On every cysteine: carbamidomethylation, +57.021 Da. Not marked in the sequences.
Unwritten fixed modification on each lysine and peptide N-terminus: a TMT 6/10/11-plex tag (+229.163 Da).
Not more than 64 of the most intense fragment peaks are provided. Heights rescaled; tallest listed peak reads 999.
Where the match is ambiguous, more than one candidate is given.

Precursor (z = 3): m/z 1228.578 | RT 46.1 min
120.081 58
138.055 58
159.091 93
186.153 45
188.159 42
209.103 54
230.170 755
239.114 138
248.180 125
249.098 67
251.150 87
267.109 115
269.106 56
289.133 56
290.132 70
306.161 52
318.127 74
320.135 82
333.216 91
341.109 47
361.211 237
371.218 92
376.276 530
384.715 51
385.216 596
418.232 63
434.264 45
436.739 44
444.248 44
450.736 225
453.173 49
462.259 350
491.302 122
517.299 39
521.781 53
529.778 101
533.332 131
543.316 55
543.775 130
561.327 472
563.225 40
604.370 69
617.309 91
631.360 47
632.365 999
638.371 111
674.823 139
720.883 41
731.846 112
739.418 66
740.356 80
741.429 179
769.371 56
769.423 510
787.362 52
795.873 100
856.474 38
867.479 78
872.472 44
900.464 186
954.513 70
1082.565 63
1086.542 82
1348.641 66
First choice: MTVAHMWFDNQIHEADTTEDQSGATFDK (very high)
Formula: C154[13C]8H241N39[15N]2O53S2; Theoretical neutral mass: 3682.7074 Da; Intensity explained: 86%; Bond coverage: 18 of 27; Protein: Sodium/potassium-transporting ATPase subunit alpha-2 (Atp1a2, P06686); Taxon: Rattus norvegicus; Precursor neutral mass: 3682.712 Da
Ion assignments:
120.081 58 = imm. F
138.055 58 = n/a
159.091 93 = imm. W
186.153 45 = n/a
188.159 42 = n/a
209.103 54 = int. AH
230.170 755 = whole tag
239.114 138 = int. HE-CO
248.180 125 = n/a
249.098 67 = int. HE-H2O
251.150 87 = int. IH
267.109 115 = int. HE
269.106 56 = int. HM
289.133 56 = n/a
290.132 70 = int. MW-CO
306.161 52 = n/a
318.127 74 = int. MW
320.135 82 = n/a
333.216 91 = a1
341.109 47 = n/a
361.211 237 = b1
371.218 92 = n/a
376.276 530 = y1
384.715 51 = n/a
385.216 596 = b5 2+
418.232 63 = n/a
434.264 45 = a2
436.739 44 = n/a
444.248 44 = b2-H2O
450.736 225 = b6 2+
453.173 49 = int. HEAD
462.259 350 = b2
491.302 122 = y2
517.299 39 = n/a
521.781 53 = n/a
529.778 101 = n/a
533.332 131 = a3
543.316 55 = b3-H2O
543.775 130 = b7 2+
561.327 472 = b3
563.225 40 = int. WFDN
604.370 69 = a4
617.309 91 = b8 2+
631.360 47 = n/a
632.365 999 = b4
638.371 111 = y3
674.823 139 = b9 2+
720.883 41 = n/a
731.846 112 = b10 2+
739.418 66 = y4
740.356 80 = n/a
741.429 179 = a5
769.371 56 = n/a
769.423 510 = b5
787.362 52 = b11-NH3 2+
795.873 100 = b11 2+
856.474 38 = n/a
867.479 78 = y6
872.472 44 = a6
900.464 186 = b6
954.513 70 = y7
1082.565 63 = y8
1086.542 82 = b7
1348.641 66 = b9

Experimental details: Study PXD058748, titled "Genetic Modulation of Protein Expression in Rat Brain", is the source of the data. Organism(s): Rattus norvegicus. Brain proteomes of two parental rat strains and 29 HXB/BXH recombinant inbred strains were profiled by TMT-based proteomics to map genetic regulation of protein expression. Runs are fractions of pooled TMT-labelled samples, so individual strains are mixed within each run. Sample details: material: whole brain. Proteins were subjected to digestion with trypsin. Measured on Orbitrap Fusion (HCD).